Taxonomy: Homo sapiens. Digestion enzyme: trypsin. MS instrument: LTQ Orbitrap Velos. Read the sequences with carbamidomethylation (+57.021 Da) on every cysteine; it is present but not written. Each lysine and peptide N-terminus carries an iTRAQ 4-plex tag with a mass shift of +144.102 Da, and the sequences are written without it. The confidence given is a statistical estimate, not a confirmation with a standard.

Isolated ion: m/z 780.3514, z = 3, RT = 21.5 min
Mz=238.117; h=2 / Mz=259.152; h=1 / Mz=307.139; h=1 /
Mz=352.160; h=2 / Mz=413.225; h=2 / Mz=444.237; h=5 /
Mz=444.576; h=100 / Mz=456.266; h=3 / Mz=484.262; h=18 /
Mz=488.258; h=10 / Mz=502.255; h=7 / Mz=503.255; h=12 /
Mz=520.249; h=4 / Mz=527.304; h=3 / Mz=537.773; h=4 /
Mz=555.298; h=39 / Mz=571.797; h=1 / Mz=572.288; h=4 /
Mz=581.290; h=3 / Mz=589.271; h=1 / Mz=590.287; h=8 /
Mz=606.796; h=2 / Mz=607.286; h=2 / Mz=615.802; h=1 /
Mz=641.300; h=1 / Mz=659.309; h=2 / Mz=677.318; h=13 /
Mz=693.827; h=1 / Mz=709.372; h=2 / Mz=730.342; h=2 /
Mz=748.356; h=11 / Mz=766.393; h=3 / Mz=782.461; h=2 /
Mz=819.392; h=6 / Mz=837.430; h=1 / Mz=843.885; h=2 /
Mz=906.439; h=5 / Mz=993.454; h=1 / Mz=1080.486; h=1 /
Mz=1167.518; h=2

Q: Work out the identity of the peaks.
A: y(5) 503.255; y(6) +S 590.287; y(7) +S 677.318; y(8) +A 748.356; y(9) +A 819.392; y(11) +SS 993.454; y(12) +S 1080.486; y(13) +S 1167.518; b(2) +GG 259.152; b(4) +PG 413.225; b(5) +A 484.262; b(6) +A 555.298; b(8) +PG 709.372; b(9) +G 766.393; b(10) +A 837.430; y(7)-18 659.309; y(8)-18 730.342; y(20)-98(2+) 843.885; a(5) 456.266; a(6) 527.304

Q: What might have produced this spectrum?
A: GGPGAAPGGAS[Phospho]PASSSSAASSPSSGR (prob. 0.99)

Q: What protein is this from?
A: Krueppel-like factor 16 (KLF16, Q9BXK1), residues 89 to 114.